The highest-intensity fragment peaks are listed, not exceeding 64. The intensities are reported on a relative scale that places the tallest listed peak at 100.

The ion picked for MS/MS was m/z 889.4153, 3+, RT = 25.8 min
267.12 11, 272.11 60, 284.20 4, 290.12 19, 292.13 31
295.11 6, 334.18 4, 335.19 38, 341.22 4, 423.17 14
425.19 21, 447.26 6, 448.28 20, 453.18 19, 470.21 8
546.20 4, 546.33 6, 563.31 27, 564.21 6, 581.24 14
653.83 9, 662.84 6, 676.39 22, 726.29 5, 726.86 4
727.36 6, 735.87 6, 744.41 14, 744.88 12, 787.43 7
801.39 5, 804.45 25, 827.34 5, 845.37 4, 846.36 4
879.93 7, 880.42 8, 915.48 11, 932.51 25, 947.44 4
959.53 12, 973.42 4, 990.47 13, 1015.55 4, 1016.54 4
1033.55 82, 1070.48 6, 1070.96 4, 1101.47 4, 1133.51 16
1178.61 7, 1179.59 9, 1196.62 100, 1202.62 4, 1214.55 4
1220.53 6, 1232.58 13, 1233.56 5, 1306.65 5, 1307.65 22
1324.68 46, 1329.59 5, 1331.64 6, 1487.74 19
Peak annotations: {"990.47": "y17²⁺", "1070.48": "y18²⁺ +C(cam)", "1220.53": "y20²⁺ +NW", "341.22": "b3 +LIN", "880.42": "y7-H2O"}
Proposed sequence: LINWC(cam)PSC(cam)HTALSDLEVEHQEK (60%)
Measured neutral mass: 2665.224 Da

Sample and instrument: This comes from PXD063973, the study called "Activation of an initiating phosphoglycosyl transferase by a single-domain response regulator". The sample was prepared from Myxococcus xanthus DK 1622. The sample: strain: DK1622 background; material: cells. Proteins were proteolysed with trypsin. Data were collected with HCD fragmentation on Orbitrap Exploris 480.